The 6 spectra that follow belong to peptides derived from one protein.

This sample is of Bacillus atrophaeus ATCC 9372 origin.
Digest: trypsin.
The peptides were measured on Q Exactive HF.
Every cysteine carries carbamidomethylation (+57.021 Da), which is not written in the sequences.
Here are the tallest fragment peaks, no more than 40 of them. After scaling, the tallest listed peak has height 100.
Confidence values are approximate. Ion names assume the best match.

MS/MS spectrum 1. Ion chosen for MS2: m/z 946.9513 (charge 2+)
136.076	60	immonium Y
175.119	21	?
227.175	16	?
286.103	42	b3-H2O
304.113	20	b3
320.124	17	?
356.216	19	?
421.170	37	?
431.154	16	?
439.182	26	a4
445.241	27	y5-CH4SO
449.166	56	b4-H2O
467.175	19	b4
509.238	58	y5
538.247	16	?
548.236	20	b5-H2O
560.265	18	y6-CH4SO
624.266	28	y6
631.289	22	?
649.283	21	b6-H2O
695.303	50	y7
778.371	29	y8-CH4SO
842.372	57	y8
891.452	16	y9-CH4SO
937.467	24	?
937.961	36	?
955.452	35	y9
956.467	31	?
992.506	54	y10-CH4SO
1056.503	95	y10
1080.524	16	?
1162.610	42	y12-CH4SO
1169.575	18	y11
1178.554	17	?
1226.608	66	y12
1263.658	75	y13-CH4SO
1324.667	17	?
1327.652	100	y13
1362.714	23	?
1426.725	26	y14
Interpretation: ESSYVTGITLFADGGM(ox)TK
Confidence: 0.99

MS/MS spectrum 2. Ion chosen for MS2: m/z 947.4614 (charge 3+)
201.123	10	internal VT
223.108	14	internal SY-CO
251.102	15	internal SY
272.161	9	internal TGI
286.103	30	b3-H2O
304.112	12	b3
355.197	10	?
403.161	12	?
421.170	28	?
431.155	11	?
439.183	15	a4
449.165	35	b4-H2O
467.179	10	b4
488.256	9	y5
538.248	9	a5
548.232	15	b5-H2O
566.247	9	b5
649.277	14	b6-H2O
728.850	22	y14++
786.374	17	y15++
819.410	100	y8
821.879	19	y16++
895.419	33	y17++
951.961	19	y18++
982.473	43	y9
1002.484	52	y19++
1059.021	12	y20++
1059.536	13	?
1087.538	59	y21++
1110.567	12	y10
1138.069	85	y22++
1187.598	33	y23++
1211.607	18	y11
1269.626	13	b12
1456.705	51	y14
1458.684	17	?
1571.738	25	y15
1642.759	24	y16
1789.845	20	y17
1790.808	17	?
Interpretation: ESSYVTGITLFADGGMTKYPSFQAGRG
Confidence: 0.99

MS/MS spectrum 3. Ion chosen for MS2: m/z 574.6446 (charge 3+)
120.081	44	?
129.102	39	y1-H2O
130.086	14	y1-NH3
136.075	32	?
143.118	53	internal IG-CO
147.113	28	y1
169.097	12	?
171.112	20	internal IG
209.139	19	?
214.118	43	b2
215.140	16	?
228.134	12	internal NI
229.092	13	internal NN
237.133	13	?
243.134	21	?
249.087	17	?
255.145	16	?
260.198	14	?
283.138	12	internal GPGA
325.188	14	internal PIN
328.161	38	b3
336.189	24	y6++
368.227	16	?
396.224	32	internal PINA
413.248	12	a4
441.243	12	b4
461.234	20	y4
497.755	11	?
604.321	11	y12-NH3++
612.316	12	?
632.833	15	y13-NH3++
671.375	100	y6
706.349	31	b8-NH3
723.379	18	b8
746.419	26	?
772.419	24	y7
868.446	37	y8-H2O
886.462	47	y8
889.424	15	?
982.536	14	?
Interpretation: VNNIGPGAINTPINAEK
Confidence: 0.99

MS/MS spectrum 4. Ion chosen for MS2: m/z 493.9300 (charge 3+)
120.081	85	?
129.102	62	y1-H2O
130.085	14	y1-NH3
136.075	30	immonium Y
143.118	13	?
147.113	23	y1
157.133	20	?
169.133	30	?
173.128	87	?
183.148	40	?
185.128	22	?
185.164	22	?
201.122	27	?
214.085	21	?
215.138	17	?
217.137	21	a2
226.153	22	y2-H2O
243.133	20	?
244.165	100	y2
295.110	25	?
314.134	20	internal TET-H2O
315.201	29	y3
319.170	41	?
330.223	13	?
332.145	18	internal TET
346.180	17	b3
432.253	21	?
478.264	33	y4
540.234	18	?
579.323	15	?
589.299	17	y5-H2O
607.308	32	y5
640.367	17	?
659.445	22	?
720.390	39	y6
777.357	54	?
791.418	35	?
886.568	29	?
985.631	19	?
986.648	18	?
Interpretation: LMTETLALEYAPK
Confidence: 0.99

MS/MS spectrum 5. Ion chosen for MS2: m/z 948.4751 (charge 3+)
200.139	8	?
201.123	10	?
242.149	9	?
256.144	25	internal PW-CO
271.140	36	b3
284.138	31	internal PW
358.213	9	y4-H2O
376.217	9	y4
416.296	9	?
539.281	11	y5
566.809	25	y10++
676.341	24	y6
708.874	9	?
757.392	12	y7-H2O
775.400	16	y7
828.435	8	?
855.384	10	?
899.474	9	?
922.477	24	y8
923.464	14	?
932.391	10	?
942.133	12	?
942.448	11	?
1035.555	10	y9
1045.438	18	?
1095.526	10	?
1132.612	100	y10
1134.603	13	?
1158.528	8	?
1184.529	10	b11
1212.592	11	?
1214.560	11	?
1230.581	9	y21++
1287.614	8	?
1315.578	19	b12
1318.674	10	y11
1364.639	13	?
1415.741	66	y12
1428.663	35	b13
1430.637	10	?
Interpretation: GNVINM(ox)SSVHEMIPWPLFVHYAASK
Confidence: 0.90
Runners-up: GNVINMSSVHEM(ox)IPWPLFVHYAASK [0.05]
Localization is not certain.

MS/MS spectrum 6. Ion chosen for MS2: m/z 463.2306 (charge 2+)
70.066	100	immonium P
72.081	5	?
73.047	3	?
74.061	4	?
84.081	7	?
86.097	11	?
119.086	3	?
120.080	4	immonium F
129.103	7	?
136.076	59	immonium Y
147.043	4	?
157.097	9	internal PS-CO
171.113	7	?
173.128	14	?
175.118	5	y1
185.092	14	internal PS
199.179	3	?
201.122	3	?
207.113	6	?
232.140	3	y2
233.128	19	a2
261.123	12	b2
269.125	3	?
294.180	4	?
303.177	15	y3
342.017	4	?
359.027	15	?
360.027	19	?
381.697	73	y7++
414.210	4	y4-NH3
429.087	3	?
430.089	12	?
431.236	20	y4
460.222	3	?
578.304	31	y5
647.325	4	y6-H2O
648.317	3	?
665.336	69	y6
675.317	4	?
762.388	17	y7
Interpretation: YPSFQAGR
Confidence: 0.99

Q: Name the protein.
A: Glucose-1-dehydrogenase (BATR1942_20675, A0ABM5M4J9).

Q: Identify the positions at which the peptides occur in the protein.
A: GNVINMSSVHEMIPWPLFVHYAASK (138-162), LMTETLALEYAPK (167-179), VNNIGPGAINTPINAEK (183-199), ESSYVTGITLFADGGMTK (235-252), ESSYVTGITLFADGGMTKYPSFQAGRG (235-261), YPSFQAGR (253-260).

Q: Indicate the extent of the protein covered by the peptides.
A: The protein has 261 residues and they cover 82 of them (31%).